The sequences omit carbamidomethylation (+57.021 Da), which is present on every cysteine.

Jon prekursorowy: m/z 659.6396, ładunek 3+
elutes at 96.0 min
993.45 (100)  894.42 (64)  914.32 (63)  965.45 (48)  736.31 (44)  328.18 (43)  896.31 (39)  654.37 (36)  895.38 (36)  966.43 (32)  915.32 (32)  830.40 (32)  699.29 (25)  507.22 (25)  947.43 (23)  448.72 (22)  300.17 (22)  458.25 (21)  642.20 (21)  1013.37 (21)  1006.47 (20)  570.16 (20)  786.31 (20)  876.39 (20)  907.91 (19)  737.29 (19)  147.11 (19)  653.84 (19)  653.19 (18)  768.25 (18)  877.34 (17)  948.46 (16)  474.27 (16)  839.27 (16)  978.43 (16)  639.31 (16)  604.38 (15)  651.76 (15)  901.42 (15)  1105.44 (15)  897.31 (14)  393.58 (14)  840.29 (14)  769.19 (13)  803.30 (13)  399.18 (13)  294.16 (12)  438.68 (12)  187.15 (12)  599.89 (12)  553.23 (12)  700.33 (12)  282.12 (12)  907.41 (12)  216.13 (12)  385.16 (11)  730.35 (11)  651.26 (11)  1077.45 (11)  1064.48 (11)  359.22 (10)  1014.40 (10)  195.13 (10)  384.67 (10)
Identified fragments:
195.13: b(2)
282.12: b(3)
553.23: y(10)++
653.84: p-H2O+++
699.29: b(7)
700.33: b(7) M+1
768.25: b(8)-H2O or y(8)-NH3
786.31: b(8) or b(15)++
Matches:
#1 HGSSSRSSSRYGQHGSGSR	0.90
Mods: none
Mass error: +0.6 ppm
Matched intensity: 9%
Source protein: Hornerin (HRNR, Q86YZ3)
Protein's organism: Homo sapiens
Neutral mass: 1975.897 Da
Order not fixed by the main ion series: H1-G2, S4-S7, R10-R19

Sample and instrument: The biological material was derived from Mus musculus. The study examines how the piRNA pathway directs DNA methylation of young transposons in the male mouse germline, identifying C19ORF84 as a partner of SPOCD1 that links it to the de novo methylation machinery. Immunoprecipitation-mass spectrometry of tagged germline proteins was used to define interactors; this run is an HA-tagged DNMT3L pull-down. The sample was digested using trypsin. Instrument: Orbitrap Fusion Lumos; fragmentation: HCD. Low-resolution MS/MS; allow 0.5 m/z on fragment masses.